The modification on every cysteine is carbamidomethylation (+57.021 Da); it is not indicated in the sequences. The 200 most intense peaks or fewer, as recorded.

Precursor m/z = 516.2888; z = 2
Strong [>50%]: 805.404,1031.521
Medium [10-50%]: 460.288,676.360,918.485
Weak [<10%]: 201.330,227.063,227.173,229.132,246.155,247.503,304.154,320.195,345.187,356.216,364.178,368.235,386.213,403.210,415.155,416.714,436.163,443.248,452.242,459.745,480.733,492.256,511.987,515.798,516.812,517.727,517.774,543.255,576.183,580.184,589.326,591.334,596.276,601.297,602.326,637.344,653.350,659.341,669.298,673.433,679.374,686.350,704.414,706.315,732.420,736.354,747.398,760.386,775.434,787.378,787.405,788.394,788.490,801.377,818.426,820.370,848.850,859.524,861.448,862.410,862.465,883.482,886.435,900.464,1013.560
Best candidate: IIESEQKGK, firm
PTMs: none; Elemental formula: C44H78N12O16; Explained intensity: 58%; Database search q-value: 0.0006; Species: Mus musculus; Order not shown by the fragments: Q6-K9
Matched peaks:
b2	227.173
b3	356.216
y7++	403.210
b4	443.248
y8++	459.745
y4	460.288
y5	589.326
y6-NH3	659.341
y6	676.360
y7-H2O	787.405
y7	805.404
y8-H2O	900.464
y8	918.485

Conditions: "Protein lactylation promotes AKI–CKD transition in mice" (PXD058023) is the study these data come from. Organism of origin: Mus musculus. Sample details: material: kidney. Digest: trypsin. Run on timsTOF Pro. Multiply charged fragments may be listed at their singly charged m/z, since the data were charge-deconvoluted.